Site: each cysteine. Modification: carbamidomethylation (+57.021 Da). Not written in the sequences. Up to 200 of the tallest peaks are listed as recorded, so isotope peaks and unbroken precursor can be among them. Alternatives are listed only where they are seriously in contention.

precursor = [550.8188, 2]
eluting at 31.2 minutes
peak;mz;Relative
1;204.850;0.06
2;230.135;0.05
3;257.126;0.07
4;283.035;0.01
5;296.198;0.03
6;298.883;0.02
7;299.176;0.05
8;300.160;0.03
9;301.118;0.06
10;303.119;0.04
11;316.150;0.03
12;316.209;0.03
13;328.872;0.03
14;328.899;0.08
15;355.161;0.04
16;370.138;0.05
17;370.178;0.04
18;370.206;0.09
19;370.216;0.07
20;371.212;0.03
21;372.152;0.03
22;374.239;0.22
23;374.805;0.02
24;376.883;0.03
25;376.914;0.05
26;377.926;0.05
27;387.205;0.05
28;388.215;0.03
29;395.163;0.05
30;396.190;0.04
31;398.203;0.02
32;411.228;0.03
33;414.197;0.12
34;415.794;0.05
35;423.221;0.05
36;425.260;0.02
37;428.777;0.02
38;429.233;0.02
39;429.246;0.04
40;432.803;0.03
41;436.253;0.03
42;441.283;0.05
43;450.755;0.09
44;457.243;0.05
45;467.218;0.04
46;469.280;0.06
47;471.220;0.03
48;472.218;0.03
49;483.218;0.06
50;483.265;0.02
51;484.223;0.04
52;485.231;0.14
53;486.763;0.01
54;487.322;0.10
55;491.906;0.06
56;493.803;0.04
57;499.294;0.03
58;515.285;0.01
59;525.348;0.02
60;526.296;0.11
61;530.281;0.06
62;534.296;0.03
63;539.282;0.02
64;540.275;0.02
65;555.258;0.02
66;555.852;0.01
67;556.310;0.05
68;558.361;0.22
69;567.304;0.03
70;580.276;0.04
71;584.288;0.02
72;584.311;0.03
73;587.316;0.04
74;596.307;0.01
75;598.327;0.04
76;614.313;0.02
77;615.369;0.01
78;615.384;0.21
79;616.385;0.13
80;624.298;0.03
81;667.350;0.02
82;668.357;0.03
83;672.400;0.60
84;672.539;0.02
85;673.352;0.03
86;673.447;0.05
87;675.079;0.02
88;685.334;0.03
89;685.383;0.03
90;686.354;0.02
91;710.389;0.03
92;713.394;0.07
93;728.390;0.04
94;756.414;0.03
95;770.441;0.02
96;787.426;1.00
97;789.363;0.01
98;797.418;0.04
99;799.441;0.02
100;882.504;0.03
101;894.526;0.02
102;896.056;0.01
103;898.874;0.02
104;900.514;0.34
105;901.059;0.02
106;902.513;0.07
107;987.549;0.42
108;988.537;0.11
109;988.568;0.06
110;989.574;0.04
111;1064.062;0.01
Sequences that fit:
  LSIDGGAIAVGK (confidence 0.80)
  LSIDGGAVALGK (confidence 0.20)
More than one peptide fits the precursor and some of the fragments.
Marked peaks (best match): 787.426 (y9) | 672.400 (y8) | 987.549 (y11) | 900.514 (y10) | 374.239 (y4) | 558.361 (y6) | 615.384 (y7) | 616.385 (y7+i) | 487.322 (y5) | 450.755 (y10^2) | 296.198 (b3-H2O) | 316.150 (internal SID) | 882.504 (y10-H2O) | 411.228 (b4-H2O) | 614.313 (b7) | 429.233 (b4) | 596.307 (b7-H2O)

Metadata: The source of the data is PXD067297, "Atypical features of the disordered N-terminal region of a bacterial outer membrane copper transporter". The biological source of the sample is Caulobacter vibrioides NA1000. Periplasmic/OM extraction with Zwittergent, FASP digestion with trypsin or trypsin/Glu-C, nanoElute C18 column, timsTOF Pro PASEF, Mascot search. Experimental condition: strain: NA1000; medium: PYE. The proteins were cleaved with trypsin. MS instrument: timsTOF Pro.